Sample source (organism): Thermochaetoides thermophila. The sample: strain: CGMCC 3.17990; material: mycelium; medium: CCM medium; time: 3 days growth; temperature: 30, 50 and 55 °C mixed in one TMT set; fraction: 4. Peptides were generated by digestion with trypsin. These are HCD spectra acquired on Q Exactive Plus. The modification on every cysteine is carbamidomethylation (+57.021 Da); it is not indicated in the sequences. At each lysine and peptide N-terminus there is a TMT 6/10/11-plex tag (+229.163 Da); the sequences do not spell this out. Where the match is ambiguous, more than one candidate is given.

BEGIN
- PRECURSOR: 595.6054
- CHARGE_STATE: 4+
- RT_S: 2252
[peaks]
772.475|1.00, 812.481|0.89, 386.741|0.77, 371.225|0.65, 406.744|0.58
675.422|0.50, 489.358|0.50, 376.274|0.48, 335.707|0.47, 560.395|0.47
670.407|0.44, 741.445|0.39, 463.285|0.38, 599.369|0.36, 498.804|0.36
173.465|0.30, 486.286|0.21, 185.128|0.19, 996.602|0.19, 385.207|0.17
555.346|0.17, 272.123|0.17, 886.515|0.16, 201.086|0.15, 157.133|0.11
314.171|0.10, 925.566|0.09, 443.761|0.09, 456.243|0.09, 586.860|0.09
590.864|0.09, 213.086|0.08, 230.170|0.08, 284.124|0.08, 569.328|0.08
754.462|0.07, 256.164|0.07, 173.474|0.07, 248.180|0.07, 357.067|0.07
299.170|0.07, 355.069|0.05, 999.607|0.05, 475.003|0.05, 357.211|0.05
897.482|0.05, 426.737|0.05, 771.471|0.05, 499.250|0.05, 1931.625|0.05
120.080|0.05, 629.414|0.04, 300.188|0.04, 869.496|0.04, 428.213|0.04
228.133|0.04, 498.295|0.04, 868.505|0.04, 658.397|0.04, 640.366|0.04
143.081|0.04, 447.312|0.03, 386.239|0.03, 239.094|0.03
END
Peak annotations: 143.08 [internal AA], 157.13 [internal AI-CO], 185.13 [internal AI], 201.09 [internal AE], 213.09 [internal PN[+0.9840]], 228.13 [internal IN], 230.17 [intact tag], 256.16 [internal AAI], 272.12 [internal AEA], 284.12 [internal PN[+0.9840]A], 299.17 [internal AIN], 314.17 [internal IAE], 376.27 [y1], 385.21 [internal AIAE], 386.74 [y5(2+)], 428.21 [internal EAIN], 443.76 [y6(2+)], 486.29 [b3], 489.36 [y2], 560.40 [y3], 599.37 [b4], 658.40 [y4-NH3], 670.41 [b5], 675.42 [y4], 741.45 [b6], 772.48 [y5], 812.48 [b7], 869.50 [y6-NH3], 886.52 [y6], 925.57 [b8], 996.60 [b9], 999.61 [y7]
Proposed peptide: NAAIAAALAIAEAINPN[+0.9840]AIK
Conf.: high, 99%
Runners-up: -
Calculated mass: 2378.3939 Da; Error: -0.6 ppm; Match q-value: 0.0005; Source protein: Elongation factor 3 (CTHT_0030910, G0S468); Protein's organism: Chaetomium thermophilum; Order taken from the database: N1-A3, I10-A13